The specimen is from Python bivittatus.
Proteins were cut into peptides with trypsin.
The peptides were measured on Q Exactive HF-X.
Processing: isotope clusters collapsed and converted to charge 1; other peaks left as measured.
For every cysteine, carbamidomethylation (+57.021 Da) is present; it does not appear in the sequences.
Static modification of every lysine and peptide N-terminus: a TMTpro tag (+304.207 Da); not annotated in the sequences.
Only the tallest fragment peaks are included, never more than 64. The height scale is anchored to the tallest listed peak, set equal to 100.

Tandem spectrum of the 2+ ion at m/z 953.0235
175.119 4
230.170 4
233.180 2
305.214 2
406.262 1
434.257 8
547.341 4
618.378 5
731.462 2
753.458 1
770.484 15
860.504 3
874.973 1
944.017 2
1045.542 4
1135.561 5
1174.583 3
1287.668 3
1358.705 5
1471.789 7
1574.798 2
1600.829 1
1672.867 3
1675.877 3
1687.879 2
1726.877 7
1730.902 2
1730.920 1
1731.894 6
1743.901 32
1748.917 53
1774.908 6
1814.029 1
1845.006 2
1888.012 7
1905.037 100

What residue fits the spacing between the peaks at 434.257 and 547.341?
The match is leucine or isoleucine (L/I): gap 113.084, residue mass 113.084.

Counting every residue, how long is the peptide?
The peptide is 10 residues long.

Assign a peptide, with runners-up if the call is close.
ELALECDYKR - confident, 99%

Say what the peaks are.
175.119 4 y1
230.170 4 ?
233.180 2 ?
305.214 2 whole tag
406.262 1 a1
434.257 8 b1
547.341 4 b2
618.378 5 b3
731.462 2 b4
753.458 1 y3-NH3
770.484 15 y3
860.504 3 b5
874.973 1 ?
944.017 2 precursor-H2O²⁺
1045.542 4 y5
1135.561 5 b7
1174.583 3 y6
1287.668 3 y7
1358.705 5 y8
1471.789 7 y9
1574.798 2 ?
1600.829 1 ?
1672.867 3 ?
1675.877 3 ?
1687.879 2 ?
1726.877 7 ?
1730.902 2 ?
1730.920 1 b9
1731.894 6 ?
1743.901 32 ?
1748.917 53 ?
1774.908 6 ?
1814.029 1 ?
1845.006 2 ?
1888.012 7 ?
1905.037 100 precursor

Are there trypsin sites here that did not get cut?
1: after K9.